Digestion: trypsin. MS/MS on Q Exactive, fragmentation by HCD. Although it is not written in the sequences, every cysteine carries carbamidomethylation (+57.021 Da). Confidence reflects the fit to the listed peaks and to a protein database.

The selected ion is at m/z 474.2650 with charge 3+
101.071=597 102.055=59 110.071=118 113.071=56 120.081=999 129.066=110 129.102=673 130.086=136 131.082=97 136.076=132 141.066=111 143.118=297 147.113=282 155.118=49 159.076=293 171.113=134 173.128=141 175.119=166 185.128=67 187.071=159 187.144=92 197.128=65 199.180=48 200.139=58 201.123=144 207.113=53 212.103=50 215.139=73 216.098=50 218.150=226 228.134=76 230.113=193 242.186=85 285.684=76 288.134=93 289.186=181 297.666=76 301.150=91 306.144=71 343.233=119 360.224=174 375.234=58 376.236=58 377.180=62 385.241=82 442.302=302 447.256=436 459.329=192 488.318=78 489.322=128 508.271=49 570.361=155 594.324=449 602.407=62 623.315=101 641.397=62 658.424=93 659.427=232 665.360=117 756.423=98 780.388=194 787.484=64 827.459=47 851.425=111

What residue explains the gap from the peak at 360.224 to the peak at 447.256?
The step is 87.032; serine (S) has residue mass 87.032 and matches it.

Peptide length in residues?
Peptide length = 14 residues.

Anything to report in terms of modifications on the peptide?
Yes (deamidation on N7).

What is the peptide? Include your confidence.
KLTVQAN(deam)AFSAAAK
ID confidence: 99%
Runners-up: nothing close

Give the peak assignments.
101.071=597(imm(Q)) 102.055=59(none) 110.071=118(none) 113.071=56(none) 120.081=999(imm(F)) 129.066=110(none) 129.102=673(y1-H2O) 130.086=136(y1-NH3) 131.082=97(int SA-CO) 136.076=132(none) 141.066=111(int SA-H2O) 143.118=297(none) 147.113=282(y1) 155.118=49(none) 159.076=293(int SA) 171.113=134(none) 173.128=141(none) 175.119=166(none) 185.128=67(none) 187.071=159(int AN(deam)) 187.144=92(int LT-CO) 197.128=65(int LT-H2O) 199.180=48(none) 200.139=58(y2-H2O) 201.123=144(y2-NH3) 207.113=53(none) 212.103=50(int SAA-H2O) 215.139=73(int LT) 216.098=50(none) 218.150=226(y2) 228.134=76(int VQ) 230.113=193(int SAA) 242.186=85(b2) 285.684=76(b5(2+)) 288.134=93(int AFS-H2O) 289.186=181(y3) 297.666=76(y6(2+)) 301.150=91(int SAAA) 306.144=71(int AFS) 343.233=119(b3) 360.224=174(y4) 375.234=58(none) 376.236=58(none) 377.180=62(int AFSA) 385.241=82(none) 442.302=302(b4) 447.256=436(y5) 459.329=192(none) 488.318=78(none) 489.322=128(none) 508.271=49(none) 570.361=155(b5) 594.324=449(y6) 602.407=62(none) 623.315=101(none) 641.397=62(b6) 658.424=93(none) 659.427=232(none) 665.360=117(y7) 756.423=98(b7) 780.388=194(y8) 787.484=64(none) 827.459=47(b8) 851.425=111(y9)

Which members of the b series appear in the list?
b2, b3, b4, b5, b6, b7 and b8.

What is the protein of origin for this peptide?
Large ribosomal subunit protein uL15 (rplO, C7GCY5), residues 120 to 133.